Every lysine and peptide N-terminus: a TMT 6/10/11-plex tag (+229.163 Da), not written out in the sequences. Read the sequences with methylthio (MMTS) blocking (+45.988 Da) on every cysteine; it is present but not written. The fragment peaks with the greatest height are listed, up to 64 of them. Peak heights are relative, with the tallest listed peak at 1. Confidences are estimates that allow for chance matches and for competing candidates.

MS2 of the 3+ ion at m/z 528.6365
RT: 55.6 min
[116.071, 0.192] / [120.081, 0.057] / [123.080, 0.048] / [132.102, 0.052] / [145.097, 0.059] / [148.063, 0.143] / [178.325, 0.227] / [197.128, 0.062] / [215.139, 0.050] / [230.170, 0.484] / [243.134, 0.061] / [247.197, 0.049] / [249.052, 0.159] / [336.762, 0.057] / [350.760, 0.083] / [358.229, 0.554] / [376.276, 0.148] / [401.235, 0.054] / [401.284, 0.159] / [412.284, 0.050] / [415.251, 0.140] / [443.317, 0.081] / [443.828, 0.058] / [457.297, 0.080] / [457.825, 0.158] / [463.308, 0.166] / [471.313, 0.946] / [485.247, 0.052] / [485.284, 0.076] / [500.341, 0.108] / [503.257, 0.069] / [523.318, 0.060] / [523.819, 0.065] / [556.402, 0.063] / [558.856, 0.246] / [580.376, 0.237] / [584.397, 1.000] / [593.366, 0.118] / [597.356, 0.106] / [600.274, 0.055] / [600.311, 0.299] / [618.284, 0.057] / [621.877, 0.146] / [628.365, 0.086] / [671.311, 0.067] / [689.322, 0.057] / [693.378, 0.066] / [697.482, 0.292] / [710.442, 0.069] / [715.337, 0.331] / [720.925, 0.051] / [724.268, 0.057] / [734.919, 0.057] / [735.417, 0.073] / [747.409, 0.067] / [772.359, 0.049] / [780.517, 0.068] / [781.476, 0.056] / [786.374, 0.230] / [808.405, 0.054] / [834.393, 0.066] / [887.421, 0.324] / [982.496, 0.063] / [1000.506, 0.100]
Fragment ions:
116.071 y1+ +P
485.284 y4+ +RVN
600.311 y5+ +D
715.337 y6+ +D
786.374 y7+ +A
887.421 y8+ +T
1000.506 y9+ +L
358.229 b1+ +Q
471.313 b2+ +L
584.397 b3+ +L
697.482 b4+ +L
628.365 b9++
734.919 b11++ +VN
982.496 y9-H2O+
780.517 b5-H2O+
443.317 a2+
556.402 a3+
197.128 internal LT-H2O
215.139 internal LT
485.247 internal DRVN
230.170 intact tag
735.417 b11++ M+1
Best candidate: QLLLTADDRVNP (0.99)
Modifications: only the fixed ones
Error: -0.3 ppm
Cleavages seen: 10 of 11
Observed mass: 1582.888 Da
Cleavage: one end was not made by the enzyme

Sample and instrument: In terms of species, the sample is from Mus musculus. Conditions of this sample: strain: C57BL/6J; material: quadriceps muscle; extract: TiO2 phosphopeptide enrichment (acetyl-lysine flow-through); sex: male; mixed groups: young, aged, aged + Corylin, pooled reference. Enzyme used for proteolysis: trypsin. The instrument used was Orbitrap Fusion Lumos.